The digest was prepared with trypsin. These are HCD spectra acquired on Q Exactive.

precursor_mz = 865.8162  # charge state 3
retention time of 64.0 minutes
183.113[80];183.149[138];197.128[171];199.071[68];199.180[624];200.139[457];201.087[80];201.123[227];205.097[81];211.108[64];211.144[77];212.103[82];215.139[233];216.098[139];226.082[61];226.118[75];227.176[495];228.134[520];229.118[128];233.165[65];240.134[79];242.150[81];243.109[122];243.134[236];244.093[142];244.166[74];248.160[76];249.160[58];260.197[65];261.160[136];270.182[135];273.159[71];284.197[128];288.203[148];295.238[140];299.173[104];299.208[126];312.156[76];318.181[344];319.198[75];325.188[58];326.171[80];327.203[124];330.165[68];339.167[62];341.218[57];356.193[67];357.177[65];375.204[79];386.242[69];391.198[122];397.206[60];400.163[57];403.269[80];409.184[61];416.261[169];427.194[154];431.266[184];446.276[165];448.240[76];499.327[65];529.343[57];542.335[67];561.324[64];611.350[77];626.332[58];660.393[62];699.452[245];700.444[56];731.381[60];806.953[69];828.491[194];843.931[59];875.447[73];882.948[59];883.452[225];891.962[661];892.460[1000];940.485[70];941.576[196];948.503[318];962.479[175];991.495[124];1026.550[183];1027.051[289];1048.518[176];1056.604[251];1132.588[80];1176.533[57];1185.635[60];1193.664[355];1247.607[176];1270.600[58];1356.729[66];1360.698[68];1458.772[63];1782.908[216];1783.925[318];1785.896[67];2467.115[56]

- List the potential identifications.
  LLFGLGVLPNNTYHDIEGLIQLR
P(correct): 99%

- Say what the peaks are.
  288.203 y(2)
416.261 y(3)
529.343 y(4)
699.452 y(6)
828.491 y(7)
941.576 y(8)
1056.604 y(9)
1193.664 y(10)
1356.729 y(11)
1782.908 y(15)
891.962 y(15)++
948.503 y(16)++
1026.550 y(18)++
227.176 b(2)
431.266 b(4)
700.444 b(7)
882.948 y(15)-H2O++
883.452 y(15)-NH3++
940.485 b(17)-NH3++
199.180 a(2)
403.269 a(4)
228.134 int GLG
270.182 int LGV
284.197 int GLI
318.181 int LFG
325.188 int LPN
327.203 int GLGV
375.204 int FGLG
427.194 int PNNT
892.460 y(15)++ M+1
1027.051 y(18)++ M+1
1783.925 y(15) M+1

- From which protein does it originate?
  Mannitol operon repressor (Mannitol repressor protein) (mtlR, B6EN81), residues 73 to 95.

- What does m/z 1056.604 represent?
  That's y(9) at m/z 1056.604, in other words the last 9 residues (DIEGLIQLR), charge 1+.

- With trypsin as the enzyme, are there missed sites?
  None present.